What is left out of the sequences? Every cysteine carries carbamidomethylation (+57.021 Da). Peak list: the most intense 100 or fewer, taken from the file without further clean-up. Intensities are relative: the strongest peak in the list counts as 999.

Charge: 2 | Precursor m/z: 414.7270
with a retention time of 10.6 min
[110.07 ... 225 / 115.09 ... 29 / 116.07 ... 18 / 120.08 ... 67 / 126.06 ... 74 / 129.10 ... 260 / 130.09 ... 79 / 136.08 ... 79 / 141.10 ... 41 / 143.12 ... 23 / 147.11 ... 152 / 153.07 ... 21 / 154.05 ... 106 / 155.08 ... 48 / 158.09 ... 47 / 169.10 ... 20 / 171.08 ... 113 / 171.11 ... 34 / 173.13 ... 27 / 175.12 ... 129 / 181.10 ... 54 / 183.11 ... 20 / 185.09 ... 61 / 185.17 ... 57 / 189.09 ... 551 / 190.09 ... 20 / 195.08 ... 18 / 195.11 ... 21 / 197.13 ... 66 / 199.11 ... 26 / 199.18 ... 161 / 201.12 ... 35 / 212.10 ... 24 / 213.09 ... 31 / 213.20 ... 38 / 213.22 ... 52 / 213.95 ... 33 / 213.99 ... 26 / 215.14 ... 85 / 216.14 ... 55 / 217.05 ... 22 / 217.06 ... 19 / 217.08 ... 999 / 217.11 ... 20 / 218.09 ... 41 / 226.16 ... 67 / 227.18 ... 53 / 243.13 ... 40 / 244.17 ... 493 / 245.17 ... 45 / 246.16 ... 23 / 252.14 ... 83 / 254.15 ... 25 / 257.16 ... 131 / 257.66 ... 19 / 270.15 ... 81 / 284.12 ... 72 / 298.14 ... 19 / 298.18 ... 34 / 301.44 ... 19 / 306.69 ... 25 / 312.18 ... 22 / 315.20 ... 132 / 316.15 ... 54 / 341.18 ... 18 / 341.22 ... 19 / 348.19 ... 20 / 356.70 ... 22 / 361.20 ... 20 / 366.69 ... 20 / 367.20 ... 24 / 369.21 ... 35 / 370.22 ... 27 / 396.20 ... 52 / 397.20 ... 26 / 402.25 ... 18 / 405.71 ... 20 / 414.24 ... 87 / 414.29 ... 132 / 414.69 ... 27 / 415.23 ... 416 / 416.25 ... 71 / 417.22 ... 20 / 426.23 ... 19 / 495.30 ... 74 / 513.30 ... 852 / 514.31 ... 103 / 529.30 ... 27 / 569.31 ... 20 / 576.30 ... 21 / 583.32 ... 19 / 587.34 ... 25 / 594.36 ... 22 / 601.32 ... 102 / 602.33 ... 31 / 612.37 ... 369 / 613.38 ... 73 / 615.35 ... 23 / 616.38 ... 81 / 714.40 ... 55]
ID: SEVPTAPK
ID confidence: fairly confident, 95%
Modifications: none; Molecular formula: C36H61N9O13; Theoretical neutral mass: 827.4389 Da; Matched intensity: 59%; Bonds covered: 5 of 7; Protein: Meprin A, alpha (PABA peptide hydrolase), tandem duplicate 1 isoform X1 (mep1a.1, A0AC58I2X8); Measured neutral mass: 827.439 Da
Assignments:
217.08,b2
513.30,y5
189.09,a2
244.17,y2
612.37,y6
129.10,y1-H2O
147.11,y1
315.20,y3
257.16,y5++
514.31,y5 iso1
252.14,internal PTA-H2O
270.15,internal PTA
130.09,y1-NH3
495.30,y5-H2O
613.38,y6 iso1
226.16,y2-H2O
197.13,internal VP
181.10,internal PT-H2O
316.15,b3
245.17,y2 iso1
218.09,b2 iso1
141.10,internal AP-CO
369.21,internal VPTA
171.11,internal PT-CO
298.18,y3-NH3
199.11,internal PT
306.69,y6++
367.20,internal PTAP
594.36,y6-H2O
169.10,internal AP
190.09,a2 iso1
298.14,b3-H2O
257.66,y5++ iso1

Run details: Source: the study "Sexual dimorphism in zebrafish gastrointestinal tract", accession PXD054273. Organism of origin: Danio rerio. Label-free proteomics of the zebrafish gastrointestinal tract to identify proteins underlying sexual dimorphism in digestion, absorption and drug metabolism. Digestion enzyme: trypsin. Instrument = Q Exactive HF; fragmentation = HCD.